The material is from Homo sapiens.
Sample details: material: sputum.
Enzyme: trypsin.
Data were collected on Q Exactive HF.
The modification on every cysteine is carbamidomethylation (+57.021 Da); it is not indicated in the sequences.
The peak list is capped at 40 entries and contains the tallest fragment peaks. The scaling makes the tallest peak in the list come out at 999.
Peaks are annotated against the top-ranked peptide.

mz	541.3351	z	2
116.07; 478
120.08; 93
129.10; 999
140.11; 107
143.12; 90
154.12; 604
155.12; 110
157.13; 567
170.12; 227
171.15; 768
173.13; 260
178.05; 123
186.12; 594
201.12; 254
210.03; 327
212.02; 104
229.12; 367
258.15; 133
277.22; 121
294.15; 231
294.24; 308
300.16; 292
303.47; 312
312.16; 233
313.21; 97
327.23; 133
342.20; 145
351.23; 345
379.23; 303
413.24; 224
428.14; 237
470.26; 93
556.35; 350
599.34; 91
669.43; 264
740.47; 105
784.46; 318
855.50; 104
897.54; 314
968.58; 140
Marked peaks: y_2 +Q[Ammonia-loss]K (258.15); y_5 +GKI (556.35); y_6 +L (669.43); y_8 +DL (897.54); y_9 +A (968.58); b_3 +LAD (300.16); b_4 +L (413.24); y_1-H2O (129.10); a_2 (157.13); int. DLL (342.20)
Interpretation: LADLLGKIQ[Ammonia-loss]K
Confidence: about even
Precursor neutral mass: 1080.656 Da